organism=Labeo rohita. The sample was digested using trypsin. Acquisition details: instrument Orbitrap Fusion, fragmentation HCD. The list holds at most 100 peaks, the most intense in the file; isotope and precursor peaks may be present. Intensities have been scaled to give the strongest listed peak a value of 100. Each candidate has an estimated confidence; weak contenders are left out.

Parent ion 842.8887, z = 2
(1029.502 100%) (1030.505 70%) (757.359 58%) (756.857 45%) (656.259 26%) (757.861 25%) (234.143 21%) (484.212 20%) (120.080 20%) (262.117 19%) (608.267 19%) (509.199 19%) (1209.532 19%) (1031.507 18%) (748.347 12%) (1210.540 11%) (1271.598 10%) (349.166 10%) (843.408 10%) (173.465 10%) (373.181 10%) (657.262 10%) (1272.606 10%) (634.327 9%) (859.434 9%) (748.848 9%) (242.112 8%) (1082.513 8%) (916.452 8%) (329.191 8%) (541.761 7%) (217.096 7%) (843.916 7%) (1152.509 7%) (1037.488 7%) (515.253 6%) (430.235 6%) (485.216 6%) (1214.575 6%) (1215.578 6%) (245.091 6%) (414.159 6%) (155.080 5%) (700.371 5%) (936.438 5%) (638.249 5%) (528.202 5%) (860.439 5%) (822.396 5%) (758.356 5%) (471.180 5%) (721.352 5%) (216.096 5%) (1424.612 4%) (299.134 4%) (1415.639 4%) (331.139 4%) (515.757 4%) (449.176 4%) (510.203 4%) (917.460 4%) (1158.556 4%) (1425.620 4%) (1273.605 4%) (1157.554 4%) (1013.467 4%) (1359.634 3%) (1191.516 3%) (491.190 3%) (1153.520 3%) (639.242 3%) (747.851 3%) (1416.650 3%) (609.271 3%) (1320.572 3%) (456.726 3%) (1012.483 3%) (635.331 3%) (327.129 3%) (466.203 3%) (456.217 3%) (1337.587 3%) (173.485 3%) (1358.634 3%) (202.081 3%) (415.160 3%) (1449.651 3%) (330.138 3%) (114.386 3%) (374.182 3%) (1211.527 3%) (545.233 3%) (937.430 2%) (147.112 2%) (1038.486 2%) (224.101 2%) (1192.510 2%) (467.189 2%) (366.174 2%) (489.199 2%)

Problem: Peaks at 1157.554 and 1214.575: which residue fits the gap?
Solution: With a residue mass of 57.021, glycine (G) matches the gap of 57.021.

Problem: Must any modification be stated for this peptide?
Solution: Yes. Modification list: oxidation on P9.

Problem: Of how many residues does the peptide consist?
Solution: Its length is 18 residues.

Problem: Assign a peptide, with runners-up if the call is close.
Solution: GDPGSGGQP(+15.99)GPQGFTGPR
Reliability: high

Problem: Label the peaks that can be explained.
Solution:
  329.191 y3
  430.235 y4
  634.327 y6
  859.434 y8
  916.452 y9
  1029.502 y10
  515.253 y10++
  1157.554 y11
  1214.575 y12
  1271.598 y13
  1358.634 y14
  1415.639 y15
  756.857 y16++
  327.129 b4
  414.159 b5
  471.180 b6
  528.202 b7
  656.259 b8
  1012.483 y10-NH3
  747.851 y16-H2O++
  748.347 y16-NH3++
  638.249 b8-H2O
  639.242 b8-NH3
  242.112 a3
  299.134 a4
  155.080 internal-PG
  202.081 internal-GSG
  330.138 internal-SGGQ
  484.212 internal-PGSGGQ
  120.080 imm(F)
  415.160 b5 isotope
  485.216 internal-PGSGGQ isotope
  515.757 y10++ isotope
  635.331 y6 isotope
  657.262 b8 isotope
  748.848 y16-NH3++ isotope
  757.359 y16++ isotope
  757.861 y16++ 2nd isotope
  758.356 y16++ 3rd isotope
  860.439 y8 isotope
  917.460 y9 isotope
  1030.505 y10 isotope
  1031.507 y10 2nd isotope
  1158.556 y11 isotope
  1215.578 y12 isotope
  1272.606 y13 isotope
  1273.605 y13 2nd isotope
  1359.634 y14 isotope
  1416.650 y15 isotope